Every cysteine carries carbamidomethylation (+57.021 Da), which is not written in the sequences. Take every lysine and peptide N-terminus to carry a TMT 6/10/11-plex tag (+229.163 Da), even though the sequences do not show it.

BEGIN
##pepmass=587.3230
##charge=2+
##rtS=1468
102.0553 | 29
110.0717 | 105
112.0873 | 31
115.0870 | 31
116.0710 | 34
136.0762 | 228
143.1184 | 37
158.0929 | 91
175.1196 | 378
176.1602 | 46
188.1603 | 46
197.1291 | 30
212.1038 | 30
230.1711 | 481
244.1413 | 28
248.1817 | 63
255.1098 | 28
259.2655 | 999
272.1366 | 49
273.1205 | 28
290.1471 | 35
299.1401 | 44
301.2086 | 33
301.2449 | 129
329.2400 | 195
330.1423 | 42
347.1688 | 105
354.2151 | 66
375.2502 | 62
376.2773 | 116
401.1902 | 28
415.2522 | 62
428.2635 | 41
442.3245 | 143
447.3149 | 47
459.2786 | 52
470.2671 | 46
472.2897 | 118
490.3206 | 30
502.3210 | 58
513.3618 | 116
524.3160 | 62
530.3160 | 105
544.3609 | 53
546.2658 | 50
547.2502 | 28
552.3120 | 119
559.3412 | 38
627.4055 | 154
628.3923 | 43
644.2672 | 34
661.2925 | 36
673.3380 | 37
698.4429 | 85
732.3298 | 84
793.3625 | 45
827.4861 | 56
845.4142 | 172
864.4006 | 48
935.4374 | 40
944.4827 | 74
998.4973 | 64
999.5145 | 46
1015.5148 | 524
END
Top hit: VIANAEGN[Deamidated]R
Conf.: 99%
Lower-ranked matches: none in contention
Calculated mass: 1172.6352 Da; Precursor mass error: -3.2 ppm; Explained intensity: 39%; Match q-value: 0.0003; Source protein: Chaperone protein DnaK (dnaK, P17820); Species: Bacillus subtilis; Measured neutral mass: 1172.631 Da
Fragment matches:
- 102.0553: immonium E
- 112.0873: immonium R-NH3
- 158.0929: y1-NH3
- 175.1196: y1
- 230.1711: tag ion
- 272.1366: y2-H2O
- 273.1205: y2-NH3
- 290.1471: y2
- 301.2449: a1
- 329.2400: b1
- 330.1423: y3-NH3
- 347.1688: y3
- 442.3245: b2
- 513.3618: b3
- 547.2502: y5
- 627.4055: b4
- 644.2672: y6-NH3
- 661.2925: y6
- 698.4429: b5
- 732.3298: y7
- 827.4861: b6
- 845.4142: y8

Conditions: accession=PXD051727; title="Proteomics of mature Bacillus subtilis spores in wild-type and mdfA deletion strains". Organism of origin: Bacillus subtilis PY79. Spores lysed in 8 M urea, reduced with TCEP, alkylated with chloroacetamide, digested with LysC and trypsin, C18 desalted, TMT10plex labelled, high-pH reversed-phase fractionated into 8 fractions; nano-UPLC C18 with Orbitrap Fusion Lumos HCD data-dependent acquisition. Sample conditions: strain: PY79; material: mature spores; extract: high pH reversed-phase peptide fraction; fraction: 1. Proteolysis: trypsin.